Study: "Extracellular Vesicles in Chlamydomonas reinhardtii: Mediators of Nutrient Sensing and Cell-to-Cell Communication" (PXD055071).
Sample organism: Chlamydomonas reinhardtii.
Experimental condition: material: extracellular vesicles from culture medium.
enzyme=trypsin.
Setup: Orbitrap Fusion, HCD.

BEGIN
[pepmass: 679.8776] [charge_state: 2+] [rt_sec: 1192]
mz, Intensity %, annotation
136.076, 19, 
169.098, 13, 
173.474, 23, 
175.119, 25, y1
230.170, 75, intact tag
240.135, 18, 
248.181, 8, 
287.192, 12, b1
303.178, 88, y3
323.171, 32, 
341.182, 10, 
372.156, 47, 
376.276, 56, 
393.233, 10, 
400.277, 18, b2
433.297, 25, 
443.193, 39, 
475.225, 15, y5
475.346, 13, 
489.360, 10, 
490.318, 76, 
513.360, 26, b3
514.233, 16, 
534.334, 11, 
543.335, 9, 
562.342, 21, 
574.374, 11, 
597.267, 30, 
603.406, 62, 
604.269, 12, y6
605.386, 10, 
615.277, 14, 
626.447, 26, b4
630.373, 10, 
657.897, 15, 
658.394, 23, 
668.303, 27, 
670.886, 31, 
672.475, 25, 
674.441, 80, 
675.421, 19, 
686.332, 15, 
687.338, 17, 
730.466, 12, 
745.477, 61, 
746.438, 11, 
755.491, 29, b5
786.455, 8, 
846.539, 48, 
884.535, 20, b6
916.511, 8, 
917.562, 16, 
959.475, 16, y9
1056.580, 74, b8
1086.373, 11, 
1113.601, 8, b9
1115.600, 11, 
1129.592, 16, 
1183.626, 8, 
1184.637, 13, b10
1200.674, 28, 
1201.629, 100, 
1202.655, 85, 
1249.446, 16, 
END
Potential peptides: {"(+229.16)-GLLLEEGDGAR": 0.99}
PTMs: a TMT 6/10/11-plex tag on the N-terminus | Molecular formula: C55[13C]4H100N15[15N]O20 | Error: +0.2 ppm | Cleavages seen: 9 of 10 | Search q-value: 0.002 | Precursor neutral mass: 1357.741 Da | Order not fixed by the main ion series: G7-D8